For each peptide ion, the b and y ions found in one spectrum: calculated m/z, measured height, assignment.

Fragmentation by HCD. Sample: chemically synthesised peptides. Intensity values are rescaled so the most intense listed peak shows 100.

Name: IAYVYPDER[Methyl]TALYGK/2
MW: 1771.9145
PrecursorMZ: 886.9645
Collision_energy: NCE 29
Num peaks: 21
185.128 9 b2
204.134 4 y2
348.192 53 b3
367.198 10 y3
447.260 26 b4
476.267 3 y8++
582.306 14 y10++
610.324 3 b5
663.838 32 y11++
713.372 16 y12++
794.904 32 y13++
830.422 11 y14++
951.526 21 y8
1066.553 3 y9
1163.605 100 y10
1293.647 3 b11
1326.669 60 y11
1406.731 10 b12
1425.737 10 y12
1569.795 4 b13
1588.801 3 y13

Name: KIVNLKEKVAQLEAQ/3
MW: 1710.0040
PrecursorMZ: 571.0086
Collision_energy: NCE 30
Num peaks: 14
147.076 100 y1
218.114 26 y2
242.186 3 b2
341.255 3 b3
562.364 3 b10++
568.382 4 b5
626.393 8 b11++
682.935 9 b12++
696.477 1 b6
735.420 3 y13++
747.456 16 b13++
782.975 14 b14++
791.962 2 y14++
1123.720 2 b10

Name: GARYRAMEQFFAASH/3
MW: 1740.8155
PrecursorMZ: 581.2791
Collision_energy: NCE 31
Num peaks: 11
156.077 100 y1
243.109 27 y2
314.146 6 y3
385.183 4 y4
468.229 8 b8++
532.251 8 y5
605.793 8 b10++
679.320 16 y6
714.846 33 b12++
750.364 45 b13++
793.880 49 b14++

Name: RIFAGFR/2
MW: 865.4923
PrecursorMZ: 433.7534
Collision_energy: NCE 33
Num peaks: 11
175.119 100 y1
270.192 6 b2
322.187 3 y2
379.209 8 y3
417.261 10 b3
450.246 18 y4
488.298 15 b4
545.319 70 b5
597.314 72 y5
692.388 35 b6
710.398 64 y6

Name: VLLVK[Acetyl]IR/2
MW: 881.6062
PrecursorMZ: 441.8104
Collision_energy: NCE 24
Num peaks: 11
175.119 2 y1
213.160 45 b2
288.203 4 y2
326.244 9 b3
335.734 18 y5++
392.276 4 y6++
425.312 1 b4
458.309 21 y3
557.377 39 y4
670.461 100 y5
783.545 11 y6

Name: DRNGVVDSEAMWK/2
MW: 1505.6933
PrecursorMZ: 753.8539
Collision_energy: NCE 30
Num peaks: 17
147.113 31 y1
333.192 65 y2
464.233 15 y3
486.723 8 b9++
522.241 12 b10++
535.270 15 y4
641.337 12 b6
680.801 8 b12++
696.340 50 y12++
751.344 15 y6
756.363 38 b7
866.371 8 y7
965.440 8 y8
972.438 27 b9
1043.475 38 b10
1174.516 100 b11
1360.595 19 b12

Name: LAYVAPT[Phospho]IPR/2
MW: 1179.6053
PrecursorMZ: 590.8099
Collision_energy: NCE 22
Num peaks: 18
175.119 1 y1
185.128 22 b2
272.172 17 y2
332.165 3 y5++
348.192 58 b3
367.683 9 y6++
385.256 3 y3
417.218 3 y7++
447.260 37 b4
498.749 76 y8++
518.297 44 b5
534.268 7 y9++
566.270 3 y4
663.323 79 y5
734.360 100 y6
833.428 47 y7
996.491 26 y8
1067.529 6 y9

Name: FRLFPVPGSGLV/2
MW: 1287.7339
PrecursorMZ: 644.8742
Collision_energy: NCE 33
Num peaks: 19
118.086 4 y1
231.170 10 y2
288.192 2 y3
304.177 3 b2
375.224 2 y4
417.261 3 b3
429.255 1 b7++
432.245 1 y5
457.766 2 b8++
529.298 55 y6
564.329 13 b4
628.366 1 y7
661.382 4 b5
725.419 2 y8
760.450 100 b6
914.525 7 b8
1001.557 8 b9
1058.578 64 b10
1171.662 7 b11

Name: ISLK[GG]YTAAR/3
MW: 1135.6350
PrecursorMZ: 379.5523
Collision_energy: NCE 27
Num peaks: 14
175.119 24 y1
201.123 30 b2
209.624 3 y4++
246.156 26 y2
278.676 5 b4++
317.193 72 y3
412.225 21 y6++
418.241 97 y4
468.767 7 y7++
512.283 6 y8++
556.345 9 b4
581.304 100 y5
719.409 4 b5
823.442 30 y6

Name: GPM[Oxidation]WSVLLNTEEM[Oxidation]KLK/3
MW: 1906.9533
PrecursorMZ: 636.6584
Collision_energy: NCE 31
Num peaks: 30
147.113 75 y1
155.081 45 b2
260.197 31 y2
268.167 6 y4++
302.117 63 b3
332.689 3 y5++
388.292 20 y3
397.210 6 y6++
447.734 23 y7++
488.196 23 b4
504.755 38 y8++
535.327 22 y4
561.297 38 y9++
575.228 23 b5
617.839 35 y10++
664.370 60 y5
667.373 32 y11++
674.297 60 b6
710.889 51 y12++
787.381 57 b7
793.412 60 y6
803.929 55 y13++
877.447 26 y14++
894.460 74 y7
900.465 12 b8
1008.503 100 y8
1121.587 49 y9
1234.671 22 y10
1333.740 6 y11
1420.772 12 y12

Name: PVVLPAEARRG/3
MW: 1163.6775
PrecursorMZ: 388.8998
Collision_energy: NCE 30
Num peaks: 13
197.128 16 b2
230.143 10 y4++
232.140 1 y2
296.197 7 b3
378.709 58 y7++
435.251 29 y8++
459.279 4 y4
484.785 100 y9++
534.320 60 y10++
588.321 1 y5
659.358 2 y6
756.411 16 y7
869.495 3 y8

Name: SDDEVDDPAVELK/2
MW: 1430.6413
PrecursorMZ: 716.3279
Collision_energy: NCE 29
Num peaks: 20
147.113 9 y1
203.066 27 b2
260.197 15 y2
318.093 53 b3
328.703 1 y6++
389.239 25 y3
447.136 45 b4
488.308 12 y4
546.204 9 b5
559.345 4 y5
656.398 93 y6
661.231 3 b6
771.425 27 y7
776.258 1 b7
886.452 100 y8
944.348 3 b9
985.520 53 y9
1043.416 2 b10
1114.563 11 y10
1229.590 14 y11

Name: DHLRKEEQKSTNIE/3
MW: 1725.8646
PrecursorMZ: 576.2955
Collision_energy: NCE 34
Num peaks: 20
148.060 84 y1
253.093 38 b2
261.145 29 y2
325.690 3 b5++
366.177 5 b3
390.212 5 b6++
454.733 5 b7++
518.762 5 b8++
522.278 12 b4
582.810 20 b9++
626.326 9 b10++
650.373 11 b5
676.849 28 b11++
681.355 5 y11++
733.871 100 b12++
737.897 14 y12++
779.416 4 b6
790.413 28 b13++
908.458 4 b7
1036.517 4 b8